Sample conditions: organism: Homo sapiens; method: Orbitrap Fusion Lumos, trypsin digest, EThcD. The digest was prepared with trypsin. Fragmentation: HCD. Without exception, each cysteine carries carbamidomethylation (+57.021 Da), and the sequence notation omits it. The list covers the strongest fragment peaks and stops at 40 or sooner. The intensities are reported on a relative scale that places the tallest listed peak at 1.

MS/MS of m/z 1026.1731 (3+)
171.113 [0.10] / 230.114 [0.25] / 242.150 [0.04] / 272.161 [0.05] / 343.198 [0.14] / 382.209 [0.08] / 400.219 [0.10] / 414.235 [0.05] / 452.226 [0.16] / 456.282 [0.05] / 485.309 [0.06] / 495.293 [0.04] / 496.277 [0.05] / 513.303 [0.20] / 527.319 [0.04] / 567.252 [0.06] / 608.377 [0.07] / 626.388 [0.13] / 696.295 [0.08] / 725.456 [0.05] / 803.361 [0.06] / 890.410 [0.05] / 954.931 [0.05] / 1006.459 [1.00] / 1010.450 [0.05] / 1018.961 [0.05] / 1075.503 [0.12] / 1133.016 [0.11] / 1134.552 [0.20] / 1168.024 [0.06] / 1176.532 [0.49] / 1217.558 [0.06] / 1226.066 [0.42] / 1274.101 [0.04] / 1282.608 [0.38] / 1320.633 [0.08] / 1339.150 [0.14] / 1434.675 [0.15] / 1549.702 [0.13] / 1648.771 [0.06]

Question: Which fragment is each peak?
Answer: y8 at 1006.459, y19 2+ at 1176.532, y20 2+ at 1226.066, y21 2+ at 1282.608, int. TQ at 230.114, b5 at 513.303, y9 at 1134.552, y3 at 452.226, y11 at 1434.675, int. TQL at 343.198, y22 2+ at 1339.150, y12 at 1549.702, b6 at 626.388, y17 2+ at 1075.503, y18 2+ at 1133.016, b2 at 171.113, b4 at 400.219, y5 at 696.295, b4-H2O at 382.209, y10 at 1320.633, b6-H2O at 608.377, y4 at 567.252, y19-NH3 2+ at 1168.024, a5 at 485.309, y13 at 1648.771, y20-NH3 2+ at 1217.558, b5-NH3 at 496.277, y16 2+ at 1018.961, y15 2+ at 954.931, int. TQLL at 456.282, b7 at 725.456, b3 at 272.161, y14 2+ at 890.410, y16-NH3 2+ at 1010.450, b5-H2O at 495.293, int. QL at 242.150, y21-NH3 2+ at 1274.101

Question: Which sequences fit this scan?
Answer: AVTQLLVSDLQEMVDNWKPNVEDNYR [99%]

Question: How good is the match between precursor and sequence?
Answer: Compared with the calculated m/z (1026.1730), the error amounts to +0.1 ppm.

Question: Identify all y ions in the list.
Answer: y3, y4, y5, y8, y9, y10, y11, y12, y13, y14, y15, y16, y17, y18, y19, y20, y21 and y22.